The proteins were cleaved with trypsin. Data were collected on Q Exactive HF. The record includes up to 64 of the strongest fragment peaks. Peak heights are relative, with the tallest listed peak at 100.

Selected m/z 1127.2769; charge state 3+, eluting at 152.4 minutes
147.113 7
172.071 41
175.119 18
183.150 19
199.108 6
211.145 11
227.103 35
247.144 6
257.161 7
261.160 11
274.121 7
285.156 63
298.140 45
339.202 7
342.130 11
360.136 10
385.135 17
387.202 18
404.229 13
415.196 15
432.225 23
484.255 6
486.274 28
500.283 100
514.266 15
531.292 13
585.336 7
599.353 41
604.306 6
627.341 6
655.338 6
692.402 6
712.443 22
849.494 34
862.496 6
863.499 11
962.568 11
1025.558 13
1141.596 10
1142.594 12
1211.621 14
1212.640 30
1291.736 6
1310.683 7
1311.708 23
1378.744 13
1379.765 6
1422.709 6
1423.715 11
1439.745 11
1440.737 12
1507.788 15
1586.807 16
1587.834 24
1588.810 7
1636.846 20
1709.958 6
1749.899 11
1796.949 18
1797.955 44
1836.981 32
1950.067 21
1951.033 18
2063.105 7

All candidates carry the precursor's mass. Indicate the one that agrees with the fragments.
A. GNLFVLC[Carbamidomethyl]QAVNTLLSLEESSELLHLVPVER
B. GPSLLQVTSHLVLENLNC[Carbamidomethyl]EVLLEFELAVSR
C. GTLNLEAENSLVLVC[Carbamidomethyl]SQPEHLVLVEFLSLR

Answer: A
The number of matched b and y ions is 18 for A, 1 for B and 2 for C.

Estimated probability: 0.98
Explained peaks: 175.119 [y1 +R], 500.283 [y4 +PVE], 599.353 [y5 +V], 712.443 [y6 +L], 849.494 [y7 +H], 962.568 [y8 +L], 1291.736 [y11 +SEL], 1378.744 [y12 +S], 1507.788 [y13 +E], 1636.846 [y14 +E], 1836.981 [y16 +SL], 1950.067 [y17 +L], 2063.105 [y18 +L], 172.071 [b2 +GN], 285.156 [b3 +L], 432.225 [b4 +F], 531.292 [b5 +V], 1440.737 [b26²⁺], 415.196 [b4-NH3], 514.266 [b5-NH3], 627.341 [b6-NH3], 257.161 [a3], 404.229 [a4], 247.144 [int. FV], 261.160 [int. LF], 274.121 [int. LC[Carbamidomethyl]], 360.136 [int. C[Carbamidomethyl]QA]